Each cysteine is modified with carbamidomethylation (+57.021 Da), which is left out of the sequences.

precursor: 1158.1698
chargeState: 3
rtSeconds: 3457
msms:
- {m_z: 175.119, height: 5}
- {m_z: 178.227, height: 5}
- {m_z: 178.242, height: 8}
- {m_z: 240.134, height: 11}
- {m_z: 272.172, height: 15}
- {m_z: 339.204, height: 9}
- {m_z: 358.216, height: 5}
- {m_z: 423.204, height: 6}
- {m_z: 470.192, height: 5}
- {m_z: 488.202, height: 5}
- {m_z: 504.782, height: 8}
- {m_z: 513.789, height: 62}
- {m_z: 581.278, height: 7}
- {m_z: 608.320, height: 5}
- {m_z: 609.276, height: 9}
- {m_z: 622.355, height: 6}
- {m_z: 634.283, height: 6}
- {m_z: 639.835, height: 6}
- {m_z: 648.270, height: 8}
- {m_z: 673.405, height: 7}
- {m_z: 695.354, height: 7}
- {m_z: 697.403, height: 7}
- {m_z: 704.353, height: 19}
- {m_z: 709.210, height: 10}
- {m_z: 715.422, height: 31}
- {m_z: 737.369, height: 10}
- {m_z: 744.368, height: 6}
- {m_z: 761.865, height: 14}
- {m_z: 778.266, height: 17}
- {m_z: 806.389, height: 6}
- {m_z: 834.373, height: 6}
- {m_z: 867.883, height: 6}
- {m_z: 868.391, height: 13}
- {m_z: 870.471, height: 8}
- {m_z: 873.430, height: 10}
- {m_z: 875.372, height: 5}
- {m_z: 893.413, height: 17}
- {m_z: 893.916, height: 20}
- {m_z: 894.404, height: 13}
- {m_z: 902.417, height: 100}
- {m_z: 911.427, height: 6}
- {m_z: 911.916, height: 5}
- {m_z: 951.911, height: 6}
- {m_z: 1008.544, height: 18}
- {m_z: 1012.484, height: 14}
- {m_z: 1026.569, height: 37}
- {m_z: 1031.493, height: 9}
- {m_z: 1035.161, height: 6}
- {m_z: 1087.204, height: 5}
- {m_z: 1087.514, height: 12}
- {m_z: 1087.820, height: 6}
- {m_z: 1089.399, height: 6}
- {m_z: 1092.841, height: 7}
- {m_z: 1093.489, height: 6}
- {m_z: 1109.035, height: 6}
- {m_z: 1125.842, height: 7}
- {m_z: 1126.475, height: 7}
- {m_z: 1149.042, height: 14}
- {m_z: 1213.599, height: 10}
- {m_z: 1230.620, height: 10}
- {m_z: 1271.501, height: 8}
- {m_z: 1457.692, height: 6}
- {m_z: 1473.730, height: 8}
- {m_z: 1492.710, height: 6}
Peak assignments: 175.12: y1+ +R, 272.17: y2+ +P, 715.42: y6+, 358.22: y6++, 1026.57: y9+ +PVD, 513.79: y9++, 639.84: y11++ +HD, 704.35: y12++ +E, 761.87: y13++ +D, 697.40: y6-H2O+, 504.78: y9-H2O++, 695.35: y12-H2O++, 902.42: y16-H3PO4++, 1149.04: y21-H3PO4++, 1089.40: b19-NH3++, 609.28: int. PTSHW, 737.37: int. PTSHWK
Proposed peptide: SSS[+79.9663]PTSHWKPLAPDPS[+79.9663]DDEHDPVDSISRPR (confidence 0.40) or S[+79.9663]SSPTSHWKPLAPDPS[+79.9663]DDEHDPVDSISRPR (confidence 0.15) or SSSPTS[+79.9663]HWKPLAPDPS[+79.9663]DDEHDPVDSISRPR (confidence 0.10) or SS[+79.9663]SPTSHWKPLAPDPS[+79.9663]DDEHDPVDSISRPR (confidence 0.10)
The doubt is over which residue is modified.
Precursor neutral mass: 3471.488 Da

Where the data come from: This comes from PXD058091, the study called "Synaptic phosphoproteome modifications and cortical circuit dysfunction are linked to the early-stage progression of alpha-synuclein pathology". The sample was obtained from Mus musculus. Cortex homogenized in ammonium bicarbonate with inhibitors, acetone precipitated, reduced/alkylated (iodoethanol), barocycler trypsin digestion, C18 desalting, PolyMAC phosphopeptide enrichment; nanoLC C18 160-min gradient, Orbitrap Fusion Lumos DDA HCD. Conditions of this sample: strain: C57; material: sensorimotor cortex homogenate; treatment: monomeric alpha-synuclein (control); time: 3 months post-injection; extract: phosphopeptide enrichment (PolyMAC). Peptides were generated by digestion with trypsin. The peptide ions were fragmented by HCD; the mass spectrometer was Orbitrap Fusion Lumos.